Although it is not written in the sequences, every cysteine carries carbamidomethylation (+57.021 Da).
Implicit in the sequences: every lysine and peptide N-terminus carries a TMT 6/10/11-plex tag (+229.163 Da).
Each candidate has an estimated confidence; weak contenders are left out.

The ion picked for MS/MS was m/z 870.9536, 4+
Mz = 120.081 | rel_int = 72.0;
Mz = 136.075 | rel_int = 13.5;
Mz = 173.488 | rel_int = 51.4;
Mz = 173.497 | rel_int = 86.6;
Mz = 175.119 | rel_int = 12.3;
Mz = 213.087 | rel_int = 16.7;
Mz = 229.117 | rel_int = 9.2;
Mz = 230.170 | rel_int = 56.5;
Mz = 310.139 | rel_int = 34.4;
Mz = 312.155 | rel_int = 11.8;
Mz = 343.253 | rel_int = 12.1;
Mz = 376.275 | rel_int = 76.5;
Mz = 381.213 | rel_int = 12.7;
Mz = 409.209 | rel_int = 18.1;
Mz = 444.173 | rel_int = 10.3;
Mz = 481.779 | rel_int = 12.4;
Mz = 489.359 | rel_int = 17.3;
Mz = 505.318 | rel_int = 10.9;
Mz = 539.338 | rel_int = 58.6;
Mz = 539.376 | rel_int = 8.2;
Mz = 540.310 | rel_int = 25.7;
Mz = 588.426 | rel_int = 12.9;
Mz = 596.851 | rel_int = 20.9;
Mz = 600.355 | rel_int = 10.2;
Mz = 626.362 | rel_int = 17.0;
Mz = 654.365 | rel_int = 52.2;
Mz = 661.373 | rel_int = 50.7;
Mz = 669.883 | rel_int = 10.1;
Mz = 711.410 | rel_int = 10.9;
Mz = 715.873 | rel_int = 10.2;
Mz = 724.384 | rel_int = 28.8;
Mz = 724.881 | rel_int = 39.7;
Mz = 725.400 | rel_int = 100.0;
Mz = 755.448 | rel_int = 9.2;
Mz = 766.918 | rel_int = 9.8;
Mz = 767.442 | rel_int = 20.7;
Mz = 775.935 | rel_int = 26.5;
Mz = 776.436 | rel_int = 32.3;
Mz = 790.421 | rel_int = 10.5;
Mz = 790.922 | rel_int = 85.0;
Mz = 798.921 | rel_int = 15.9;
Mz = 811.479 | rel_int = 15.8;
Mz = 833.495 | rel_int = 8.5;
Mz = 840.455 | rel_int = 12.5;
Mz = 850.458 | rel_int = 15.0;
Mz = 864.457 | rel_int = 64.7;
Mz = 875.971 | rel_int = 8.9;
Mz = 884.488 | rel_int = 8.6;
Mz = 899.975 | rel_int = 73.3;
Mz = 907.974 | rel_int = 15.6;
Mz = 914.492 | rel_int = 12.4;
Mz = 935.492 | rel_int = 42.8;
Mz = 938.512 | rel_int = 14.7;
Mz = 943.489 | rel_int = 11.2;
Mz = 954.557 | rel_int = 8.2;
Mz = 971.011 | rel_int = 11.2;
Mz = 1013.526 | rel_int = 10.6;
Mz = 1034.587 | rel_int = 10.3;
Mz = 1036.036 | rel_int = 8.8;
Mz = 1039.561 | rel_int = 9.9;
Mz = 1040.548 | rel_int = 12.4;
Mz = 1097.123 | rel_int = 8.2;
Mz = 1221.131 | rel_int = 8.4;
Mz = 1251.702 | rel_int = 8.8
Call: FSKEEIEQM[Oxidation]FAAFPPDVTGNLDYK selected as M+1 (80%)
Observed mass: 3479.785 Da (M+1 peak)
Assignments:
ion	m/z
b8(2+)	725.400
y1	376.275
Imm-F	120.081
y2	539.338
tag ion	230.170
y3	654.365
b7(2+)	661.373
y11(2+) 13C	724.881
internal-PPD	310.139
y11(2+)	724.384
b5(2+)	540.310
b6(2+)	596.851
y4	767.442
internal-PPDV	409.209
internal-PD	213.087
b9(2+)	798.921
b11(2+)	907.974
y6	938.512
Imm-Y	136.075
internal-PDV	312.155
b12(2+)	943.489
y11-NH3(2+)	715.873
y7	1039.561
internal-LD	229.117
b17(2+)	1221.131

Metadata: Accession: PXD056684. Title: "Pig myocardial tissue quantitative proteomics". In terms of species, the sample is from Sus scrofa domesticus. Sample details: strain: Large White; material: myocardial tissue. Proteins were digested with trypsin. Tandem mass spectra were obtained on Orbitrap Fusion by means of HCD fragmentation.